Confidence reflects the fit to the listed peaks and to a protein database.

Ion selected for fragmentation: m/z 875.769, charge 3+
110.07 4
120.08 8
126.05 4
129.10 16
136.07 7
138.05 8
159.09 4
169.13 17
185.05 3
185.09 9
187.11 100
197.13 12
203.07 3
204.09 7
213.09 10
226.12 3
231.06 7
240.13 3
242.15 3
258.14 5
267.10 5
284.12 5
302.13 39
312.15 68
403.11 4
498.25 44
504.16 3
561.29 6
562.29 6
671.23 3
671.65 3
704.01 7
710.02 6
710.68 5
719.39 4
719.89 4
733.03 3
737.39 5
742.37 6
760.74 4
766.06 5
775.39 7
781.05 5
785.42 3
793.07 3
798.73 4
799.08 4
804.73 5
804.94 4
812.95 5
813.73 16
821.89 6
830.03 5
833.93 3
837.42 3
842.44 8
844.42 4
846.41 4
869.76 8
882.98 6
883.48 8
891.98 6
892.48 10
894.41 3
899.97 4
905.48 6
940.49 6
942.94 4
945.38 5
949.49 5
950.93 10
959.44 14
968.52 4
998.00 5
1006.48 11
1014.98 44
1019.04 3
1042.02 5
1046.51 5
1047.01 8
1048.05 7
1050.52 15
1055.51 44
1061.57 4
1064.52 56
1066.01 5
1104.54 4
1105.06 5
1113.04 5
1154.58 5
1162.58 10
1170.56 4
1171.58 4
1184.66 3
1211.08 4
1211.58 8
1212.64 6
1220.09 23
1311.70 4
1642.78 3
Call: DDDGTGQKQIWRIEGSNKVPVDPA (fairly confident, 90%)
Formula: C112H177N33O40
Calculated monoisotopic mass: 2624.2831 Da
Explained intensity: 61%
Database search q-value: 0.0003
Protein: Gelsolin (GSN, P06396)
Position in protein: 440-463
Organism: Homo sapiens
Order taken from the database: G6-Q9, I10-E14, G15-N17, P23-A24
Assigned peaks: 187.11 = y2 +PA; 302.13 = y3 +D; 498.25 = y5 +PV; 1061.57 = y19^2+; 760.74 = y21^3+ +GT; 799.08 = y22^3+ +D; 837.42 = y23^3+ +D; 231.06 = b2 +DD; 403.11 = b4 +DG; 504.16 = b5 +T; 945.38 = b9; 1642.78 = b14; 821.89 = b14^2+; 950.93 = b17^2+ +GSN; 1014.98 = b18^2+ +K; 1064.52 = b19^2+ +V; 1113.04 = b20^2+ +P; 1162.58 = b21^2+ +V; 1220.09 = b22^2+ +D; 284.12 = y3-H2O; 671.23 = b7-H2O; 1006.48 = b18-NH3^2+; 1055.51 = b19-H2O^2+; 1104.54 = b20-NH3^2+; 1211.08 = b22-H2O^2+; 1211.58 = b22-NH3^2+; 203.07 = a2; 869.76 = p-H2O^3+; 169.13 = internal-VP-CO; 185.09 = internal-DP-CO; 197.13 = internal-VP; 213.09 = internal-DP; 242.15 = internal-QI; 312.15 = internal-PVD; 159.09 = imm. W

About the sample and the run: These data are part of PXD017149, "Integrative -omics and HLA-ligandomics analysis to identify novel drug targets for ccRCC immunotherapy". The sample was taken from Homo sapiens. Conditions of this sample: material: tumor tissue; clinical group: clear cell renal cell carcinoma; extract: HLA class II peptides (Tü39 and L243 immunoprecipitation). Protease: none. Tandem mass spectra were obtained on LTQ Orbitrap by means of HCD fragmentation.